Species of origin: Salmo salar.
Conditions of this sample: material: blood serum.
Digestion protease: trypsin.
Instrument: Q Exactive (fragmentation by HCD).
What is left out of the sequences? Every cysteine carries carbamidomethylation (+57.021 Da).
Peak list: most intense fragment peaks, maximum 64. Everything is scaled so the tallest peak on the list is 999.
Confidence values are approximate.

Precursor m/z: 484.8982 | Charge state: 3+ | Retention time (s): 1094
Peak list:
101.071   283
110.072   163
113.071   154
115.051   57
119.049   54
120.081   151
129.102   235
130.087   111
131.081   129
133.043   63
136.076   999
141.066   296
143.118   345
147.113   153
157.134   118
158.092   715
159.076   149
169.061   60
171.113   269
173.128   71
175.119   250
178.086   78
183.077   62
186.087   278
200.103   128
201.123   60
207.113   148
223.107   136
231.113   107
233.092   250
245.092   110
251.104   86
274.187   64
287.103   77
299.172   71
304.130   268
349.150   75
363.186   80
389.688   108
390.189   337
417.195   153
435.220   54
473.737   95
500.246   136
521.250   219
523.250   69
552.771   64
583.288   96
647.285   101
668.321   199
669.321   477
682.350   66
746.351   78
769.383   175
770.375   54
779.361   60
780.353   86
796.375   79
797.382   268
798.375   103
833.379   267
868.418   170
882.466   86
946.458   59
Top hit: NAYSALSVM(ox)HSEK (high)
Calculated monoisotopic mass: 1451.6715 Da
Mass error: +0.9 ppm
Cleavages seen: 9 of 12
Measured neutral mass: 1451.673 Da
What each peak is: {"immonium H": 110.072, "y1-18": 129.102, "y1-17": 130.087, "immonium Y": 136.076, "y1": 147.113, "a2": 158.092, "b2-17": 169.061, "b2": 186.087, "b3": 349.150, "y3": 363.186, "y7^2+": 417.195, "YSAL internal": 435.220, "y8^2+": 473.737, "y4": 500.246, "y10^2+": 552.771, "y5": 647.285, "y6-64": 682.350, "y6": 746.351, "y7-64": 769.383, "y7": 833.379, "y8-64": 882.466, "y8": 946.458}
Probable second peptide in the scan: VAQFSCVR [z=2] - b2 171.113, y1 175.119, y2 274.187, b3 299.172, y4 521.250, y5 668.321, y6 796.375